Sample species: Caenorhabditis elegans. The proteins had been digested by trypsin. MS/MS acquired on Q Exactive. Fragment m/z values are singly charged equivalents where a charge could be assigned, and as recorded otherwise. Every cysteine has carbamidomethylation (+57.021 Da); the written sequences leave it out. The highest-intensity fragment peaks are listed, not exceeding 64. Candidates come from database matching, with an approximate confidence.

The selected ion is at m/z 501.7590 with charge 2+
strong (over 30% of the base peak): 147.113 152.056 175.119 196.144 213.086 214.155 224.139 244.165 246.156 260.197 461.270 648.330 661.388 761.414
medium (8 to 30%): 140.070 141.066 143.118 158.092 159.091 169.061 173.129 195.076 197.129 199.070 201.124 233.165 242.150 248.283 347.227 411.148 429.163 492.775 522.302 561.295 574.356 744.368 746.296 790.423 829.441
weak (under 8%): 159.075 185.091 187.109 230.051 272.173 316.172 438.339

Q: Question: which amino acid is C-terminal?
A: Lysine, i.e. K.

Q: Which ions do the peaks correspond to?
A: 147.11 y1+, 260.20 y2+, 347.23 y3+, 461.27 y4+, 574.36 y5+, 661.39 y6+, 790.42 y7+, 213.09 b2+, 429.16 b4+, 195.08 b2-H2O+, 411.15 b4-H2O+, 185.09 a2+

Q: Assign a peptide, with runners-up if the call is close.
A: (-17.03)-QTESLNSIK
Confidence: secure, 99%

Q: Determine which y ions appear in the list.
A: y1, y2, y3, y4, y5, y6 and y7.